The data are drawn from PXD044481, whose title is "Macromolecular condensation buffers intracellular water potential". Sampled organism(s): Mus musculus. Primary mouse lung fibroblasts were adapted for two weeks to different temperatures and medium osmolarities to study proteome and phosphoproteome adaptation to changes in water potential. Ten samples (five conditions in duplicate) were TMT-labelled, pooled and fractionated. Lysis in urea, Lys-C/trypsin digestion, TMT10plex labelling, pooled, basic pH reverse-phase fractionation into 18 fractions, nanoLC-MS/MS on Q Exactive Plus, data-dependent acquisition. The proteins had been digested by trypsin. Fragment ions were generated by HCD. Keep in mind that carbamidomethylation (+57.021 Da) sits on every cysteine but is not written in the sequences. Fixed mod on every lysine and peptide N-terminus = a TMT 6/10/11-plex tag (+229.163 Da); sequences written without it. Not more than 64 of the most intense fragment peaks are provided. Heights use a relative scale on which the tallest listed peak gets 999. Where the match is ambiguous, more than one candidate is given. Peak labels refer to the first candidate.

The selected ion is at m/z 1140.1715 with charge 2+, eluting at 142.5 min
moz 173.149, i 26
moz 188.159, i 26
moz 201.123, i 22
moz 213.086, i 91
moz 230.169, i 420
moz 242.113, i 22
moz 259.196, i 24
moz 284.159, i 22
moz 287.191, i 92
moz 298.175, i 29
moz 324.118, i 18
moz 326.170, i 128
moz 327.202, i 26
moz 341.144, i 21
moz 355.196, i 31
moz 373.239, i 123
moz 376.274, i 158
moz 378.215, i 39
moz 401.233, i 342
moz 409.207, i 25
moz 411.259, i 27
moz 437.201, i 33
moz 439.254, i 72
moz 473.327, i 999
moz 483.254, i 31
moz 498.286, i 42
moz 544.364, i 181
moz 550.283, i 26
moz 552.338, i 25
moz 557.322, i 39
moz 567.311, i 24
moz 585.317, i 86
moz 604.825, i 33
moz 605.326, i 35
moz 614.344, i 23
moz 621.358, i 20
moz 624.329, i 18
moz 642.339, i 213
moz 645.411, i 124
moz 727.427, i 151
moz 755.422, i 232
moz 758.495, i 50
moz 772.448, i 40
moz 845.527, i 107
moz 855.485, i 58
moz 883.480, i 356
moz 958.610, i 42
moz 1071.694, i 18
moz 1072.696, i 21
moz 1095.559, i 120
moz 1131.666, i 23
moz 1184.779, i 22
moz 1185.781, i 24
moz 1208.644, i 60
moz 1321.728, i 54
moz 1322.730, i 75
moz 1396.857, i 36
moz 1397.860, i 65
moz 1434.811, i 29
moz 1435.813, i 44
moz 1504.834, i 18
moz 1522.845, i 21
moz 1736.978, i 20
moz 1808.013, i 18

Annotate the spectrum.
201.123 -> IS internal | 213.086 -> PD internal | 230.169 -> whole tag | 242.113 -> PSG internal | 259.196 -> a1 | 287.191 -> b1 | 326.170 -> PDL internal | 341.144 -> QPD internal | 355.196 -> PSGI internal | 373.239 -> a2 | 376.274 -> y1 | 401.233 -> b2 | 439.254 -> PDLL internal | 473.327 -> y2 | 483.254 -> PSGIQ internal | 498.286 -> b3 | 544.364 -> y3 | 552.338 -> PDLLI internal | 557.322 -> a4 | 567.311 -> b4-H2O | 585.317 -> b4 | 614.344 -> a5 | 624.329 -> b5-H2O | 642.339 -> b5 | 645.411 -> y4 | 727.427 -> a6 | 755.422 -> b6 | 758.495 -> y5 | 845.527 -> y6 | 855.485 -> a7 | 883.480 -> b7 | 958.610 -> y7 | 1071.694 -> y8 | 1072.696 -> y8 iso1 | 1095.559 -> b9 | 1184.779 -> y9 | 1185.781 -> y9 iso1 | 1208.644 -> b10 | 1321.728 -> b11 | 1322.730 -> b11 iso1 | 1396.857 -> y11 | 1434.811 -> b12 | 1435.813 -> b12 iso1

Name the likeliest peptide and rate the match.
{"GNPSGIQPDLLISLTAPK": "very strong, 99%"}